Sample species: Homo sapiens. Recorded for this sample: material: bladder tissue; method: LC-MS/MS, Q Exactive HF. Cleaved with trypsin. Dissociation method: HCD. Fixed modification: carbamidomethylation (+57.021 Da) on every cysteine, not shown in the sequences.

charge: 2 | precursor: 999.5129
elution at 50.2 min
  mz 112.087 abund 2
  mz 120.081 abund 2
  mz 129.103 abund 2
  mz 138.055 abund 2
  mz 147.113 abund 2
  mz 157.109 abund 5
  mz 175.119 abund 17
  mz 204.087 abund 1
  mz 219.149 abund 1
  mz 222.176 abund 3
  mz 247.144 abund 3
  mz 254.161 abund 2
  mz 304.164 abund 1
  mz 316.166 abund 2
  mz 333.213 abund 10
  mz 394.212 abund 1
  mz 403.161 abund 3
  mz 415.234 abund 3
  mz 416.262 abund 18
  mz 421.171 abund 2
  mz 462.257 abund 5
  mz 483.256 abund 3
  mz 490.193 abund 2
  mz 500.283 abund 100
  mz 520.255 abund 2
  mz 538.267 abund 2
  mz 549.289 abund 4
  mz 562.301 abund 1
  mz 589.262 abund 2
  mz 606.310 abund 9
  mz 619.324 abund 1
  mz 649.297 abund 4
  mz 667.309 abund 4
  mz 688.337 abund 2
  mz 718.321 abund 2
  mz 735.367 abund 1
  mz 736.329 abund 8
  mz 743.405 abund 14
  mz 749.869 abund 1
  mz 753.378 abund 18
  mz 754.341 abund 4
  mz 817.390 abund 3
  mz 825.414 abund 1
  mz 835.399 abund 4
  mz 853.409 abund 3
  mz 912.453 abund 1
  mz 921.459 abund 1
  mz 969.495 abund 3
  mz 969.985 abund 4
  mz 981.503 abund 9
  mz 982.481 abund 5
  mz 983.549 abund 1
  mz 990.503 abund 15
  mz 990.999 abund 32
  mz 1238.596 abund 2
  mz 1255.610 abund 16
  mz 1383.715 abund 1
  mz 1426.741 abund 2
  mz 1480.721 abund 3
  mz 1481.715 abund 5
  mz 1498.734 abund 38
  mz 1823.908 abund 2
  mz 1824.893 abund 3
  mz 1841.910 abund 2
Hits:
1. RPYVFIYNSDKDPVER - 90%
Elemental formula: C91H136N24O27
Calculated mass: 1997.0007 Da
Error: +5.3 ppm
Observed mass: 1997.011 Da
Residues the ladder does not order: Y3-D10, P13-V14
What each peak is: [(112.087, "immonium R-NH3"), (120.081, "immonium F"), (157.109, "y1-H2O"), (175.119, "y1"), (219.149, "internal VF-CO"), (247.144, "internal VF"), (254.161, "b2"), (304.164, "y2"), (483.256, "y4-NH3"), (500.283, "y4"), (538.267, "internal FIYN"), (743.405, "y6"), (749.869, "b12^2"), (912.453, "b15^2"), (921.459, "y15^2"), (990.503, "precursor-H2O^2"), (990.999, "precursor-NH3^2"), (1238.596, "b10-NH3"), (1255.610, "b10"), (1383.715, "b11"), (1480.721, "b12-H2O"), (1481.715, "b12-NH3"), (1498.734, "b12"), (1823.908, "b15"), (1824.893, "y15-NH3"), (1841.910, "y15")]